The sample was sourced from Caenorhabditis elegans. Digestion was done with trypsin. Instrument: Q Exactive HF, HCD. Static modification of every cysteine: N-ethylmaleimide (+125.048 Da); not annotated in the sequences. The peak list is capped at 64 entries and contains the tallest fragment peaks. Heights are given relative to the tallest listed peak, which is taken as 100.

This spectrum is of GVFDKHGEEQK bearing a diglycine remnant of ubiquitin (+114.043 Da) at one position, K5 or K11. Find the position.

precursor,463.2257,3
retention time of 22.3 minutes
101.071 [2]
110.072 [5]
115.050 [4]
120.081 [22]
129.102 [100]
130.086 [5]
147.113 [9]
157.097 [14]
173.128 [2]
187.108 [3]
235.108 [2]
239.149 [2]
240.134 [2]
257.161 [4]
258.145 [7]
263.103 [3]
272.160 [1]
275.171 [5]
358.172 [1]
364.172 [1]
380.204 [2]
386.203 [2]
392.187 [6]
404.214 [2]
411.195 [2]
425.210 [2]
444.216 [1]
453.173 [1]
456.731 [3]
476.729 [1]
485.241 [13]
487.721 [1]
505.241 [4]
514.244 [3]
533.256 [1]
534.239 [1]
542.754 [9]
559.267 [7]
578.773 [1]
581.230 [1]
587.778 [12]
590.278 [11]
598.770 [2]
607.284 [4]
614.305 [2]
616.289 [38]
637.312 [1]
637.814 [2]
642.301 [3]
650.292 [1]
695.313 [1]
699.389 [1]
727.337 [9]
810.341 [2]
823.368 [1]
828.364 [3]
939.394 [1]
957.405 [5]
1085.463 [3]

The position is K5, as in GVFDK(gg)HGEEQK. K5 accounts for y1 at 147.113, y5 at 590.278 and y6 at 727.337, which K11 cannot do.

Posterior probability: 0.99
Matched peaks: 101.071 -> imm(Q), 110.072 -> imm(H), 120.081 -> imm(F), 129.102 -> a2, 130.086 -> y1-NH3, 147.113 -> y1, 157.097 -> b2, 235.108 -> FD-CO internal, 257.161 -> y2-H2O, 258.145 -> y2-NH3, 263.103 -> FD internal, 275.171 -> y2, 358.172 -> DK(gg) internal, 364.172 -> y6++, 380.204 -> K(gg)H internal, 386.203 -> y3-H2O, 404.214 -> y3, 411.195 -> y9+++, 444.216 -> y10+++, 453.173 -> HGEE internal, 476.729 -> y7-NH3++, 485.241 -> y7++, 505.241 -> FDK(gg) internal, 533.256 -> y4, 534.239 -> y8-NH3++, 542.754 -> y8++, 590.278 -> y5, 607.284 -> y9-H2O++, 616.289 -> y9++, 642.301 -> FDK(gg)H internal, 727.337 -> y6